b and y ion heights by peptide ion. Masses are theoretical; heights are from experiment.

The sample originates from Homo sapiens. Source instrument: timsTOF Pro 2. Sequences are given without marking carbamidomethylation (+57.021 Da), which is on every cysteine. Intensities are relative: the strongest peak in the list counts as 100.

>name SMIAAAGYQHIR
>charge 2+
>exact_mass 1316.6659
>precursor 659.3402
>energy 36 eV
219.080|66 (b2), 288.203|25 (y2), 332.164|53 (b3), 403.201|35 (b4), 425.262|25 (y3)
474.238|11 (b5), 545.275|10 (b6), 553.320|30 (y4), 716.384|41 (y5), 773.405|100 (y6)
844.442|37 (y7), 915.480|65 (y8), 986.517|45 (y9), 1030.478|11 (b10), 1099.601|35 (y10)

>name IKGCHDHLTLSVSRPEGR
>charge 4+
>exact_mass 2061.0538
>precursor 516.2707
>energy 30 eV
232.140|33 (y2), 351.188|17 (y6++), 400.722|26 (y7++), 424.695|55 (b7++), 444.238|86 (y8++)
458.236|90 (y4), 459.238|17 (b4), 500.780|35 (y9++), 531.761|62 (b9++), 551.304|54 (y10++)
596.297|9 (b5), 607.846|50 (y11++), 614.337|42 (y5), 676.376|60 (y12++), 711.324|55 (b6)
724.869|50 (b13++), 733.889|100 (y13++), 802.419|56 (y14++), 802.920|57 (b14++), 887.469|18 (y8)
1000.553|10 (y9), 1101.601|48 (y10)

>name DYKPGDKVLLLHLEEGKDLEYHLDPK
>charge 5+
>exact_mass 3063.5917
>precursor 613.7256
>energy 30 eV
244.166|53 (y2), 359.193|86 (y3), 452.232|38 (b8++), 565.316|100 (b10++), 609.336|94 (y5)
621.858|25 (b11++), 629.327|12 (y10++), 676.294|28 (b6), 722.359|86 (y12++), 772.399|29 (y6)
804.389|28 (b7), 911.952|25 (y15++), 1016.541|29 (b9), 1129.625|52 (b10)

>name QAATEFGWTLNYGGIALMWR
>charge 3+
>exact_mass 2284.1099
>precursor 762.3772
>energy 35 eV
492.239|19 (y3), 501.230|40 (b5), 605.323|100 (y4), 647.342|19 (y11++), 676.360|18 (y5)
789.444|90 (y6), 903.487|25 (y8), 1066.550|65 (y9), 1293.677|35 (y11), 1394.725|21 (y12)

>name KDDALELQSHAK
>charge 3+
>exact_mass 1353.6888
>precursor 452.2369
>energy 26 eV
355.209|78 (y3), 359.156|28 (b3), 430.193|48 (b4), 442.241|100 (y4), 543.277|29 (b5)
569.280|18 (b10++), 570.299|67 (y5), 672.320|22 (b6), 683.383|72 (y6), 812.426|39 (y7)
925.510|39 (y8)

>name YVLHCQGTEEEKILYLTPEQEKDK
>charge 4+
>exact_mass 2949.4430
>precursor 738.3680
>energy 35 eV
263.139|38 (b2), 390.235|71 (y3), 437.219|99 (y7++), 480.224|26 (b8++), 487.743|100 (y8++)
513.282|44 (b4), 519.277|60 (y4), 647.336|23 (y5), 673.313|59 (b5), 673.788|13 (b11++)
776.378|20 (y6), 794.377|12 (b13++), 801.371|27 (b6), 802.948|27 (y13++), 850.919|78 (b14++)
858.393|56 (b7), 873.431|75 (y7), 932.451|33 (b15++), 959.440|89 (b8), 974.479|10 (y8)
996.512|38 (y16++), 1088.483|22 (b9), 1217.526|22 (b10), 1219.591|38 (y20++), 1250.626|10 (y10)
1346.568|12 (b11)

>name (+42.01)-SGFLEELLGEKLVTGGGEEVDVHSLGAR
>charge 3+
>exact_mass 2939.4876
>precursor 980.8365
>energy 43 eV
303.178|22 (y3), 334.140|66 (b3), 370.214|49 (y7++), 416.262|24 (y4), 427.728|24 (y8++)
447.224|47 (b4), 477.262|77 (y9++), 503.294|42 (y5), 541.783|59 (y10++), 576.266|40 (b5)
623.322|47 (b11++), 634.815|40 (y12++), 640.353|42 (y6), 663.326|23 (y13++), 679.864|22 (b12++)
691.837|57 (y14++), 705.309|100 (b6), 739.421|10 (y7), 742.360|23 (y15++), 818.393|36 (b7)
854.448|18 (y8), 912.484|32 (y18++), 931.477|37 (b8), 953.516|18 (y9), 977.005|30 (y19++)
988.499|46 (b9), 1005.516|84 (y20++), 1062.058|18 (y21++), 1082.559|35 (y10), 1118.600|49 (y22++)
1183.122|37 (y23++), 1211.601|10 (y11), 1219.608|41 (b23++), 1247.643|45 (y24++), 1268.623|30 (y12)
1304.185|26 (y25++), 1325.644|52 (y13), 1358.720|57 (b12), 1377.719|61 (y26++), 1382.666|36 (y14)
1457.789|9 (b13)

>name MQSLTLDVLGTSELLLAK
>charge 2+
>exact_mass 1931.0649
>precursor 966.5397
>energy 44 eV
218.150|52 (y2), 331.234|44 (y3), 444.318|92 (y4), 561.270|19 (b5), 789.381|46 (b7)
931.546|85 (y9), 1044.630|71 (y10), 1258.725|69 (y12), 1371.809|100 (y13), 1672.973|40 (y16)

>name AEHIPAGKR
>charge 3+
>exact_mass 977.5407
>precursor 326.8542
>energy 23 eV
303.214|24 (y2), 338.146|22 (b3), 360.235|20 (y3), 431.272|30 (y4), 451.230|26 (b4)
528.325|100 (y5), 641.409|25 (y6)